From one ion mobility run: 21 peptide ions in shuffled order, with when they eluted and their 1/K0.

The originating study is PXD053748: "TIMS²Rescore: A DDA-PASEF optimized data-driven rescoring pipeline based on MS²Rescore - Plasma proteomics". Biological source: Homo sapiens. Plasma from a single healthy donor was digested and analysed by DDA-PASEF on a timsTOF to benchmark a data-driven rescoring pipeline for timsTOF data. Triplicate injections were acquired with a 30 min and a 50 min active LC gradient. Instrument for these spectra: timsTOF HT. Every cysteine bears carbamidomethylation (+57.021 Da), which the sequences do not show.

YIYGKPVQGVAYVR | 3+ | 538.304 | 37.7 min | 0.839
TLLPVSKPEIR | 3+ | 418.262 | 40.2 min | 0.808
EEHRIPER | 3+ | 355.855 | 6.1 min | 0.699
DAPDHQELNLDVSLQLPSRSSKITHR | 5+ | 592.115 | 46.2 min | 0.839
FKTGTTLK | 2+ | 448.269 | 11.3 min | 0.801
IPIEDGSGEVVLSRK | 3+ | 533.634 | 37.7 min | 0.851
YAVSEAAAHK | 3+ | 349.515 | 9.7 min | 0.695
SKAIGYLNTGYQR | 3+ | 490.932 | 27.6 min | 0.792
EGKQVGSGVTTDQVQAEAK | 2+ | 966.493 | 18.3 min | 1.157
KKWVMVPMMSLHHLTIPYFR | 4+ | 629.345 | 50.8 min | 0.954
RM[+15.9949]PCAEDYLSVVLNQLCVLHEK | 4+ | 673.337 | 51.8 min | 0.931
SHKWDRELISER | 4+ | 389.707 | 20.4 min | 0.729
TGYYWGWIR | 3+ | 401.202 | 46.0 min | 0.741
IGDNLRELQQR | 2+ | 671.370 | 26.5 min | 0.978
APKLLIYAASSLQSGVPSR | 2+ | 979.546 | 51.5 min | 1.251
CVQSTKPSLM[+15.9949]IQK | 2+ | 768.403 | 22.8 min | 1.049
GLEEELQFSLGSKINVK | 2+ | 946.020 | 50.3 min | 1.227
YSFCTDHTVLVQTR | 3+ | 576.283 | 40.8 min | 0.860
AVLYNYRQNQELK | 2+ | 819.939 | 28.5 min | 1.101
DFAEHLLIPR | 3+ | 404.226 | 48.2 min | 0.773
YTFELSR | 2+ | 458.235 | 38.0 min | 0.815